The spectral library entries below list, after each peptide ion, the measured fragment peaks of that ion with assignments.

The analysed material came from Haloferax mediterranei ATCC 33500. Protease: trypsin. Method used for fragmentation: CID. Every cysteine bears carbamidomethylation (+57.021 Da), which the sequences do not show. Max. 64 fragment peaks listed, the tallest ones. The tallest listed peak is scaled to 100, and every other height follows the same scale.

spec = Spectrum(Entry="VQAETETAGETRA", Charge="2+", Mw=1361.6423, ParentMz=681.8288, ions=[(72.079, 45, "Imm-V"), (84.077, 9), (101.072, 15, "Imm-Q"), (117.102, 49), (182.088, 14), (200.138, 22, "a2"), (211.106, 18, "b2-17"), (228.134, 100, "b2"), (232.096, 20), (246.157, 17, "y2"), (257.110, 6), (266.116, 17), (284.122, 12, "internal AET-18"), (299.173, 28, "b3"), (302.132, 8, "internal AET"), (322.276, 6), (325.100, 11), (329.146, 6, "internal QAE"), (347.200, 15, "y3"), (350.791, 8), (388.146, 8), (398.201, 11), (400.214, 7), (411.184, 9, "b4-17"), (428.208, 17, "b4"), (437.189, 9), (476.246, 12, "y4"), (477.237, 7), (479.673, 8), (528.758, 7), (533.262, 18, "y5"), (534.273, 12), (560.922, 5), (581.595, 9), (593.584, 6), (595.722, 9), (604.301, 29, "y6"), (619.285, 9), (623.785, 18, "y12-17^2+"), (626.236, 6), (628.297, 10, "b12-18^2+"), (629.272, 10), (638.311, 7), (641.077, 8), (641.720, 15), (644.802, 13), (655.805, 6), (658.300, 22, "b6"), (660.292, 6), (663.640, 5), (672.816, 23, "precursor-18^2+"), (679.264, 10), (683.762, 7), (685.307, 9), (705.351, 34, "y7"), (713.294, 16), (834.383, 6, "y8"), (835.098, 7), (877.404, 5), (935.450, 21, "y9"), (1064.486, 16, "y10"), (1099.498, 6, "b11-18"), (1117.524, 15, "y11-18"), (1135.521, 76, "y11")])
Match probability: 0.99

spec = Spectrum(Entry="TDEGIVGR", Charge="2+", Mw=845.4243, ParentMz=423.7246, ions=[(74.060, 24, "a1"), (85.080, 5), (101.070, 13), (102.054, 9, "Imm-E"), (127.049, 5), (127.085, 11), (129.072, 5), (139.074, 4), (145.097, 7), (164.127, 10), (175.780, 4), (176.119, 6), (181.060, 7), (185.139, 5), (189.088, 36, "a2"), (211.024, 8), (211.071, 10), (215.110, 21, "y2-17"), (215.131, 10), (217.080, 100, "b2"), (217.165, 4), (227.137, 6), (232.140, 22, "y2"), (245.077, 15), (275.067, 5), (277.141, 13), (294.812, 6), (301.061, 7), (302.094, 17, "internal DEG"), (313.105, 22), (328.116, 9, "b3-18"), (331.211, 14, "y3"), (336.866, 9), (338.847, 5), (341.190, 7), (346.119, 12, "b3"), (353.217, 6), (355.054, 6), (356.841, 10), (363.912, 19), (364.888, 7), (371.345, 5), (377.778, 5), (385.168, 10), (388.206, 7), (393.254, 12), (403.138, 7, "b4"), (405.165, 3), (415.210, 13, "precursor-17^2+"), (433.539, 4), (444.287, 18, "y4"), (466.112, 10), (478.244, 3), (482.269, 10), (498.197, 6), (501.313, 51, "y5"), (511.167, 7), (513.100, 8), (526.248, 6), (613.345, 7), (630.350, 35, "y6"), (632.341, 9), (647.332, 4), (745.373, 11, "y7")])
Match probability: 0.90